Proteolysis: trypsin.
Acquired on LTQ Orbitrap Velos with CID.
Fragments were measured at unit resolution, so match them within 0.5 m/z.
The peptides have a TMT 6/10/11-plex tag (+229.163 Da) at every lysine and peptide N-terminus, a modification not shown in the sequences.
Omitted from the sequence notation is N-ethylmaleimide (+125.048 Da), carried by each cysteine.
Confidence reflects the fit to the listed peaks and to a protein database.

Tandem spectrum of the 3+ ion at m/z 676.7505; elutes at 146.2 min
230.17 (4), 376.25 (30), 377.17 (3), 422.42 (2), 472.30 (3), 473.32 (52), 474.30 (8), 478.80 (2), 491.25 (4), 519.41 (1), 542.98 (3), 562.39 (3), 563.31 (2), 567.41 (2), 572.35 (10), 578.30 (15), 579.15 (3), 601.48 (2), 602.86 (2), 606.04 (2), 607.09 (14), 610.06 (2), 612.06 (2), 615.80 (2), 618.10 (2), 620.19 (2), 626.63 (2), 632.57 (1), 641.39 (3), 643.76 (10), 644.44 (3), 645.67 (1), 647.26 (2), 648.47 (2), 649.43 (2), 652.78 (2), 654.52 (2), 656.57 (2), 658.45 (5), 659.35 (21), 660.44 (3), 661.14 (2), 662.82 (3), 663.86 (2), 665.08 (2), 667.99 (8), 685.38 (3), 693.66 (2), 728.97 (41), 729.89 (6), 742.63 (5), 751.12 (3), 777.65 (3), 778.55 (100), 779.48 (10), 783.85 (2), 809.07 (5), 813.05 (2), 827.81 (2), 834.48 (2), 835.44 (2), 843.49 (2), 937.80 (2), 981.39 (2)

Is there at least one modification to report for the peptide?
Nope.

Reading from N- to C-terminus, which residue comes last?
Lysine, symbol K.

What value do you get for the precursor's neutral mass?
It comes to 2027.230 Da, via (m/z − 1.00728) × 3.

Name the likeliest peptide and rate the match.
ATAATVVLQAMGLVPK
Reliability: 99%
Alternatives: none found

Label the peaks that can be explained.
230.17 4 ?
376.25 30 y1
377.17 3 y1 M+1
422.42 2 ?
472.30 3 ?
473.32 52 y2 or b3
474.30 8 ?
478.80 2 b8²⁺
491.25 4 ?
519.41 1 ?
542.98 3 b9²⁺
562.39 3 ?
563.31 2 ?
567.41 2 ?
572.35 10 y3
578.30 15 b10²⁺
579.15 3 ?
601.48 2 ?
602.86 2 ?
606.04 2 ?
607.09 14 ?
610.06 2 ?
612.06 2 ?
615.80 2 ?
618.10 2 ?
620.19 2 ?
626.63 2 ?
632.57 1 ?
641.39 3 ?
643.76 10 b11²⁺
644.44 3 ?
645.67 1 ?
647.26 2 ?
648.47 2 ?
649.43 2 ?
652.78 2 ?
654.52 2 ?
656.57 2 ?
658.45 5 ?
659.35 21 ?
660.44 3 ?
661.14 2 ?
662.82 3 ?
663.86 2 ?
665.08 2 ?
667.99 8 ?
685.38 3 y4
693.66 2 ?
728.97 41 b13²⁺
729.89 6 ?
742.63 5 y5
751.12 3 ?
777.65 3 ?
778.55 100 b14²⁺ or y13²⁺
779.48 10 ?
783.85 2 ?
809.07 5 ?
813.05 2 ?
827.81 2 ?
834.48 2 ?
835.44 2 ?
843.49 2 ?
937.80 2 ?
981.39 2 ?

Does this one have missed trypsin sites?
No missed cleavages.